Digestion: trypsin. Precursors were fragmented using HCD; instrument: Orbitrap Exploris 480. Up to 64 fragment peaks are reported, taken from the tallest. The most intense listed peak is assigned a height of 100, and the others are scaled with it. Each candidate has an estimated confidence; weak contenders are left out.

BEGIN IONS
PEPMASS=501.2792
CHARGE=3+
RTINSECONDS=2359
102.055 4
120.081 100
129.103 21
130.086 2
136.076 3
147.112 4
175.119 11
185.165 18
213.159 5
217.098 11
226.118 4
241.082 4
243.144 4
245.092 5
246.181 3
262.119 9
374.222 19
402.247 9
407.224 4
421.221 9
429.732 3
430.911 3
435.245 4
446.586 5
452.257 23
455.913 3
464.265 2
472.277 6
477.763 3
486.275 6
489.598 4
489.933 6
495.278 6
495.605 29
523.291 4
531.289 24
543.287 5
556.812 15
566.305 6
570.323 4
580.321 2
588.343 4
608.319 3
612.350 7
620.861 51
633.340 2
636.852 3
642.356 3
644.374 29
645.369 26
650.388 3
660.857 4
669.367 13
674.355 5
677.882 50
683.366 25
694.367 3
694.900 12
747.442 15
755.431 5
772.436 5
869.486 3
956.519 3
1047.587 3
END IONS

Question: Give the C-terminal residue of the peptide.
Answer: That is arginine (R).

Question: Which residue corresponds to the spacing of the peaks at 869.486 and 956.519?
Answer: Gap: 87.033 | Match: serine (S) | Residue mass: 87.032

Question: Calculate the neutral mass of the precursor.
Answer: 1500.816 Da; that is (m/z − 1.00728) times 3.

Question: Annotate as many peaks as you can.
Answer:
y1: 175.119
y3: 402.247
y4: 531.289
y5: 644.374
y6: 772.436
y7: 869.486
y7++: 435.245
y8: 956.519
y9++: 556.812
y10++: 620.861
y11++: 677.882
y11+++: 452.257
b2: 262.119
b7++: 429.732
b8++: 486.275
y10-NH3++: 612.350
y11-NH3++: 669.367
b2-NH3: 245.092
b7-NH3++: 421.221
b8-NH3++: 477.763
p-H2O+++: 495.278
p-NH3+++: 495.605
internal PQ: 226.118
internal NK: 243.144
immonium E: 102.055
immonium F: 120.081

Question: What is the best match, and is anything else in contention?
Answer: FNKRSPQLENLR (99%)
Likely interfering peptide: IVNKDGKPYIQVK [z=3] - y1 147.112, b2 213.159, y2 246.181, b5 570.323, y5 650.388, y6 747.442, y9 1047.587